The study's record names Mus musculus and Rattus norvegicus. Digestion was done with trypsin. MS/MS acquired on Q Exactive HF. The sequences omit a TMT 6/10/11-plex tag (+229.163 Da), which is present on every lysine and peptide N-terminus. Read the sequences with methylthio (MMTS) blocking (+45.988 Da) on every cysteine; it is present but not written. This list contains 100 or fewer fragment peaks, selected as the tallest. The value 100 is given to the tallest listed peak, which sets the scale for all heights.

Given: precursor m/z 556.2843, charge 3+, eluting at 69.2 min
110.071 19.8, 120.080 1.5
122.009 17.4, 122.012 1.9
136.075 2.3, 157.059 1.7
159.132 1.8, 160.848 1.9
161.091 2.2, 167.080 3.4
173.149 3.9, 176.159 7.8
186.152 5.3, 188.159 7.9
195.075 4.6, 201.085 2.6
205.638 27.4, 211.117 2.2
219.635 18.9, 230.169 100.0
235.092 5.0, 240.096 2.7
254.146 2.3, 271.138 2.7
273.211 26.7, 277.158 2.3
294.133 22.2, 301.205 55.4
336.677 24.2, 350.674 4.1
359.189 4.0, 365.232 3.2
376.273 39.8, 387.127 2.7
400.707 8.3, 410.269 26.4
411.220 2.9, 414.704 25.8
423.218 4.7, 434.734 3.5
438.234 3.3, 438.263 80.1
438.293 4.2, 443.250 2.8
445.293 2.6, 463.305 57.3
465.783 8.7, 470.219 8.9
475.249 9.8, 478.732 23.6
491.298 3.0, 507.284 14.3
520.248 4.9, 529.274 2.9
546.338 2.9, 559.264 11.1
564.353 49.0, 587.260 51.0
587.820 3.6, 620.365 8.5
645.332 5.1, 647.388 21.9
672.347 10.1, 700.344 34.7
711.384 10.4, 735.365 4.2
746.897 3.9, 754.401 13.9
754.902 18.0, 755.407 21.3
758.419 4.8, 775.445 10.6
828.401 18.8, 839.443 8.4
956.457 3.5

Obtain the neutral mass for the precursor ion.
1665.831 Da, calculated as (m/z − 1.00728) × 3.

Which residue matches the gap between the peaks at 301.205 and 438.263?
The spacing of 137.058 matches histidine (H), whose residue mass is 137.059.

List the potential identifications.
AHCIQQM[+15.9949]TSK
ID confidence: 0.99

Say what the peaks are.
[(376.273, "y1"), (463.305, "y2"), (564.353, "y3"), (711.384, "y4"), (839.443, "y5"), (301.205, "b1"), (438.263, "b2"), (219.635, "b2++"), (587.260, "b3"), (294.133, "b3++"), (700.344, "b4"), (350.674, "b4++"), (828.401, "b5"), (414.704, "b5++"), (956.457, "b6"), (478.732, "b6++"), (445.293, "y2-H2O"), (546.338, "y3-H2O"), (647.388, "y4-CH4SO"), (775.445, "y5-CH4SO"), (411.220, "y5-H2O++"), (475.249, "y6-H2O++"), (470.219, "b6-NH3++"), (273.211, "a1"), (410.269, "a2"), (559.264, "a3"), (672.347, "a4"), (110.071, "immonium H"), (230.169, "whole tag")]

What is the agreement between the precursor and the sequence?
Calculated m/z: 556.2875; error: -5.7 ppm.

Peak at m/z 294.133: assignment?
At m/z 294.133 the ion is b3++, which denotes the first 3 residues (AHC), charge 2+.